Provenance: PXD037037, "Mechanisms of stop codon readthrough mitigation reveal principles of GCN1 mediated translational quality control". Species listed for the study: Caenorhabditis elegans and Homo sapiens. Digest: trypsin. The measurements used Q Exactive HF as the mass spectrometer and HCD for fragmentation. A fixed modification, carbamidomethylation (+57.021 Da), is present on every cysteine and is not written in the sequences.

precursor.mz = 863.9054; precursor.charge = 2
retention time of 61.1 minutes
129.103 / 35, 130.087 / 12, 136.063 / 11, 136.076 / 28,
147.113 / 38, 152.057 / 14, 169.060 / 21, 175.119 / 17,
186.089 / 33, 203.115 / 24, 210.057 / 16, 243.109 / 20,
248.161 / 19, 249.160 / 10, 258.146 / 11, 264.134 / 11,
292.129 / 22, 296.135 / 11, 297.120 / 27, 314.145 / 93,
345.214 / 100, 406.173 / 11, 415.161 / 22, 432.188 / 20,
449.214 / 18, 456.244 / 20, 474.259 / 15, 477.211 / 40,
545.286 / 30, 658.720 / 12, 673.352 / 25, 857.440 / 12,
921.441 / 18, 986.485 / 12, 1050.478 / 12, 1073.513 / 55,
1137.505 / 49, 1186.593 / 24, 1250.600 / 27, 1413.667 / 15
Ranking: {"ANQYLSETM[Oxidation]GAAEPTK": 0.99}
Error: +4.8 ppm
Bonds covered: 12 of 15
Protein: Endophilin-A homolog (unc-57, B1V8A0)
Species: Caenorhabditis elegans
Neutral mass: 1725.796 Da
Order not fixed by the main ion series: A1-N2, T8-M9, G10-A11
Annotated peaks: y3+ (345.21) | b3+ (314.15) | y11-CH4SO+ (1073.51) | y11+ (1137.51) | b4+ (477.21) | y1+ (147.11) | y1-H2O+ (129.10) | b2+ (186.09) | y5+ (545.29) | imm(Y) (136.08) | y12+ (1250.60) | b3-NH3+ (297.12) | y7+ (673.35) | y12-CH4SO+ (1186.59) | int. QY (292.13) | b2-NH3+ (169.06) | y4-H2O+ (456.24) | int. NQ (243.11) | y2+ (248.16) | a4+ (449.21) | y9+ (921.44) | y4+ (474.26) | y13+ (1413.67) | y1-NH3+ (130.09) | y10+ (1050.48) | y10-CH4SO+ (986.49) | y9-CH4SO+ (857.44) | int. QY-CO (264.13) | int. NQY (406.17) | b3-H2O+ (296.14)